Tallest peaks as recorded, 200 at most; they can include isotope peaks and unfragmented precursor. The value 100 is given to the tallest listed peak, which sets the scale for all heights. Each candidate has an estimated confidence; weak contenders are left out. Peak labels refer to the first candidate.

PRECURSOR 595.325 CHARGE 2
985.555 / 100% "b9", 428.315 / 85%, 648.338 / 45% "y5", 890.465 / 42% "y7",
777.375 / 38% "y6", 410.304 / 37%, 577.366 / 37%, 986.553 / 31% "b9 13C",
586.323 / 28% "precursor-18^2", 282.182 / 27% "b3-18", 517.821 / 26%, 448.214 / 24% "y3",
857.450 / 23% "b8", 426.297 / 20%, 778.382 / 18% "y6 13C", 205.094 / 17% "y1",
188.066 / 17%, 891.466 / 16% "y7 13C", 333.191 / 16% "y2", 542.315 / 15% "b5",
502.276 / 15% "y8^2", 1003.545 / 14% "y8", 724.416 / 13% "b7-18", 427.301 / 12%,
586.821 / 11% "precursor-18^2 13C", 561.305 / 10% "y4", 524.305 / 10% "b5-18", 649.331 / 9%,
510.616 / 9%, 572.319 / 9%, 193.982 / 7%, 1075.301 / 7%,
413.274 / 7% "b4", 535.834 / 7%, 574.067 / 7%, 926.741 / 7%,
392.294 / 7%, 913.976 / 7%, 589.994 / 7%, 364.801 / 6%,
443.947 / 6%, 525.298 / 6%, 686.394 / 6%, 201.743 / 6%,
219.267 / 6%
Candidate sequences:
  VSILESLDKW, firm
Matched intensity: 60%; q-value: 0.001; From protein: cAMP-dependent protein kinase type I-alpha regulatory subunit (PRKAR1A, P10644); Taxon: Homo sapiens; Order not fixed by the main ion series: V1-S2

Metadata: The biological source of the sample is Homo sapiens. Recorded for this sample: material: peripheral blood mononuclear cells; clinical group: acute myeloid leukemia; extract: HLA-bound peptides (immunoprecipitation). Which protease was used? None; the peptides were measured undigested. The technique used to fragment the peptides was CID.